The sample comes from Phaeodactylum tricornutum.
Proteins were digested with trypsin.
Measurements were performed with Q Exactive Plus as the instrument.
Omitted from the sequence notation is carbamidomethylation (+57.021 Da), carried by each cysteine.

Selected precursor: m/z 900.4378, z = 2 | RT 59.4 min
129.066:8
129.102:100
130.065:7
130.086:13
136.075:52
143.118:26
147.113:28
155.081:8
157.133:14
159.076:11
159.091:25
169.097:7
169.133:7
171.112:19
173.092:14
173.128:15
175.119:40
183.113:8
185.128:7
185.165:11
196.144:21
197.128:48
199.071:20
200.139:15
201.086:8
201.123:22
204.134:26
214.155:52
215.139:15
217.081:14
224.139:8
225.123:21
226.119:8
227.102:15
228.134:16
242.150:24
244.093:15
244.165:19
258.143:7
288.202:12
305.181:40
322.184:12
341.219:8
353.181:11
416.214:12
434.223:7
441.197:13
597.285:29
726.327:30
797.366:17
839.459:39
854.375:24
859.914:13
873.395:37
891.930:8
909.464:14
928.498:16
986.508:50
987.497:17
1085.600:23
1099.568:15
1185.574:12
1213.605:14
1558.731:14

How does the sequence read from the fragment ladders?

Precursor neutral mass is 1798.861 Da (m/z 900.4378, charge state 2+).

y series, C-terminal end first, starting from the mass of water plus a proton (19.018):
y1 147.113: +128.095 = K
y2 204.134: +57.021 = G
y3 305.181: +101.047 = T
y4 434.223: +129.042 = E
y5 597.285: +163.062 = Y
y6 726.327: +129.042 = E
y7 873.395: +147.068 = F
y9 1099.568: +226.173 = possibly L/I + L/I
y10 1213.605: +114.037 = N
y 1558.731: +345.126 = an open gap
Last y ion to whole peptide (MH+): 241.14 = perhaps L/I + Q (order unknown)

These singly charged ions give only part of the sequence: <gap 241.14><gap 345.126>N<gap 226.173>FEYETGK.

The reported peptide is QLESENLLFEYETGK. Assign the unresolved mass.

QL accounts for the 241.14 gap (calc. 241.143).
ESE accounts for the 345.126 gap (calc. 345.117).
LL accounts for the 226.173 gap (calc. 226.168).
Whole peptide: calculated 1798.863 Da, measured 1798.861.

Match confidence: 0.99
Fragment matches:
y1-H2O: 129.102
y1-NH3: 130.086
immonium Y: 136.075
y1: 147.113
y2: 204.134
a2: 214.155
b2-H2O: 224.139
b2-NH3: 225.123
b2: 242.150
y3: 305.181
internal NLL: 341.219
b3-H2O: 353.181
y4-H2O: 416.214
y4: 434.223
b4-NH3: 441.197
y5: 597.285
y6: 726.327
b7-NH3: 797.366
y7: 873.395
parent-NH3^2: 891.930
b8-H2O: 909.464
y9: 1099.568
b10-H2O: 1185.574
y10: 1213.605
y13: 1558.731